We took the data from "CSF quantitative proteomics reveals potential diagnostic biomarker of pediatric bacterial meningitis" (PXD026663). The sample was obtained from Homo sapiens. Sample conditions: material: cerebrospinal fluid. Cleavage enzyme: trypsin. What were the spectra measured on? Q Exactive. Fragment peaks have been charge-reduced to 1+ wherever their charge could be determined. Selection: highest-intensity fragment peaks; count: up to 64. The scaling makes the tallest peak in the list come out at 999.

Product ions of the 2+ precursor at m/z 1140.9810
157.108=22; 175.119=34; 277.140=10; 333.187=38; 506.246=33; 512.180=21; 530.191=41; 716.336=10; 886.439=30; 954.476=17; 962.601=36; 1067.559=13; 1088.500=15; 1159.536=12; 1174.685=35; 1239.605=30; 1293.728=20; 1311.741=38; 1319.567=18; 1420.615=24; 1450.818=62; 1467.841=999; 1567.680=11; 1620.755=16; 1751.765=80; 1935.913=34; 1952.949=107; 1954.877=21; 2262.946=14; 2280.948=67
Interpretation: C[Pyro-carbamidomethyl]EKEPSFTC[Carbamidomethyl]ASDGLTYYNR
Assignment confidence: moderate
Competing matches: none close
Neutral mass: 2279.947 Da
Annotation: 157.108: y(1)-H2O, 175.119: y(1), 512.180: b(4)-H2O, 530.191: b(4), 716.336: y(5), 886.439: y(7), 1088.500: y(9), 1159.536: y(10), 1319.567: y(11), 1420.615: y(12), 1567.680: y(13), 1751.765: y(15), 2280.948: parent